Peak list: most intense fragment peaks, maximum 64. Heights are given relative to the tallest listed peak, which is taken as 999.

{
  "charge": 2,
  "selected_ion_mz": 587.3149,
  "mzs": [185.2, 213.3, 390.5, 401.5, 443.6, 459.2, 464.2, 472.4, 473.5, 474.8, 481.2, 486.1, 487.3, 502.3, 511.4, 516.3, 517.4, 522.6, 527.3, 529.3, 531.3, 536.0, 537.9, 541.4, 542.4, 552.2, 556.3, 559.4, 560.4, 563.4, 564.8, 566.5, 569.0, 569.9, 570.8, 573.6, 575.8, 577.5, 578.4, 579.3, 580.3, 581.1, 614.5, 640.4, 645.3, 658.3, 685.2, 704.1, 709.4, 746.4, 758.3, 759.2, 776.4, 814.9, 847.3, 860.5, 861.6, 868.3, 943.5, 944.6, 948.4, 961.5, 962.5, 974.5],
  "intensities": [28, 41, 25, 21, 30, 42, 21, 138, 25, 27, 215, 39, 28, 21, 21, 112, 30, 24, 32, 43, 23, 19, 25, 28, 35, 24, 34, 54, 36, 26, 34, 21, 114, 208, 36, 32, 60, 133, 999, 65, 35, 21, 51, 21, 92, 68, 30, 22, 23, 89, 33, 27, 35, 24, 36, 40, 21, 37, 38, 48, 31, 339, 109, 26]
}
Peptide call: LVTNTEGGLNR - firm, 99%
PTMs: none | Chemical formula: C48H84N16O18 | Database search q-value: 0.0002 | Species: Ceratopteris richardii
What each peak is:
| m/z | ion |
|---|---|
| 185.2 | a2 |
| 213.3 | b2 |
| 459.2 | y4 |
| 472.4 | y9-H2O++ |
| 481.2 | y9++ |
| 516.3 | y5 |
| 517.4 | y5 isotope |
| 529.3 | b5 |
| 578.4 | prec-H2O++ |
| 640.4 | b6-H2O |
| 645.3 | y6 |
| 658.3 | b6 |
| 746.4 | y7 |
| 860.5 | y8 |
| 861.6 | y8 isotope |
| 943.5 | y9-H2O |
| 961.5 | y9 |
| 962.5 | y9 isotope |

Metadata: The sample is from Ceratopteris richardii. Sample details: run type: fraction series; material: frond extract; extract: native extract, size exclusion chromatography. Cleavage enzyme: trypsin. Acquisition was done on Orbitrap Fusion. Fragments were measured at unit resolution, so match them within 0.5 m/z.